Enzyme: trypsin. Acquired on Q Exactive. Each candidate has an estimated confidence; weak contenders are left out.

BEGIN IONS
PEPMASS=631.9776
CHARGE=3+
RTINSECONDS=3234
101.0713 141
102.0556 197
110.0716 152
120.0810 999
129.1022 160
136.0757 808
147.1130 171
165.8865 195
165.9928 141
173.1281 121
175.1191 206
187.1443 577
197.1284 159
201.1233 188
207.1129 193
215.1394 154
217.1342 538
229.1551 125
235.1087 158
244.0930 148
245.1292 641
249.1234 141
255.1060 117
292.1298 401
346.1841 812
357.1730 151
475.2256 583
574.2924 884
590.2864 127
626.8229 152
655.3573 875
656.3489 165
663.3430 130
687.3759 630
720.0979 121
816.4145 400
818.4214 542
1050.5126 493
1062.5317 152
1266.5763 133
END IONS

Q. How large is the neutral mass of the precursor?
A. Computed: 1892.911 Da. Method: (m/z − 1.00728) × 3.

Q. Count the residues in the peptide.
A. Number of residues: 17.

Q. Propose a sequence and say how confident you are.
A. TLEEGQSVSFEIVEGNR, 99%

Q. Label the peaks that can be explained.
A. 101.0713 -> imm Q | 102.0556 -> imm E | 120.0810 -> imm F | 175.1191 -> y1 | 187.1443 -> a2 | 197.1284 -> b2-H2O | 207.1129 -> int SF-CO | 215.1394 -> b2 | 235.1087 -> int SF | 346.1841 -> y3 | 475.2256 -> y4 | 574.2924 -> y5 | 687.3759 -> y6 | 816.4145 -> y7 | 1050.5126 -> y9